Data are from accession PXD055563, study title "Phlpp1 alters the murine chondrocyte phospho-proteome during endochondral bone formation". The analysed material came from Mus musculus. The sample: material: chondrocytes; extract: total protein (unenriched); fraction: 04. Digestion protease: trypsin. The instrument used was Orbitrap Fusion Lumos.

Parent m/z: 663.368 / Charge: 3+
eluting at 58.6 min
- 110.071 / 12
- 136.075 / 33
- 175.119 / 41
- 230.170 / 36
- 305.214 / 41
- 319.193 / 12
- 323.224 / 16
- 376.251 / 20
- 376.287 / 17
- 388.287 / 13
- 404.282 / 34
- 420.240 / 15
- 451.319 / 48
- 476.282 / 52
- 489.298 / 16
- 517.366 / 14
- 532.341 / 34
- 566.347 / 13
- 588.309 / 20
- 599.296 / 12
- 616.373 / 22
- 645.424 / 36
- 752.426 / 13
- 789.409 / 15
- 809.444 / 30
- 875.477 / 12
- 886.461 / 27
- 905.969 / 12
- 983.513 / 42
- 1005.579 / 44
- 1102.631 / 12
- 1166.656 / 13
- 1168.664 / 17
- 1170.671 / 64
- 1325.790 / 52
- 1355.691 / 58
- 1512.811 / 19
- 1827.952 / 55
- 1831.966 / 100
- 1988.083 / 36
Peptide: [TMTpro]-TARPFGAPPPTDSTLR, fairly confident, 90%
Formula: C82[13C]7H143N23[15N]2O26
Matched intensity: 35%
Taxon: Mus musculus
Neutral mass: 1987.082 Da
Order taken from the database: T1-R3, P4-A7, P10-D12, S13-L15
Annotated peaks:
- 110.071 / 12 (?)
- 136.075 / 33 (?)
- 175.119 / 41 (y1)
- 230.170 / 36 (?)
- 305.214 / 41 (tag ion)
- 319.193 / 12 (?)
- 323.224 / 16 (?)
- 376.251 / 20 (?)
- 376.287 / 17 (?)
- 388.287 / 13 (?)
- 404.282 / 34 (?)
- 420.240 / 15 (?)
- 451.319 / 48 (?)
- 476.282 / 52 (y4)
- 489.298 / 16 (?)
- 517.366 / 14 (?)
- 532.341 / 34 (?)
- 566.347 / 13 (?)
- 588.309 / 20 (?)
- 599.296 / 12 (?)
- 616.373 / 22 (b3-NH3)
- 645.424 / 36 (?)
- 752.426 / 13 (?)
- 789.409 / 15 (y7)
- 809.444 / 30 (?)
- 875.477 / 12 (?)
- 886.461 / 27 (y8)
- 905.969 / 12 (?)
- 983.513 / 42 (y9)
- 1005.579 / 44 (b7)
- 1102.631 / 12 (b8)
- 1166.656 / 13 (?)
- 1168.664 / 17 (?)
- 1170.671 / 64 (?)
- 1325.790 / 52 (?)
- 1355.691 / 58 (y13)
- 1512.811 / 19 (b12)
- 1827.952 / 55 (?)
- 1831.966 / 100 (?)
- 1988.083 / 36 (parent)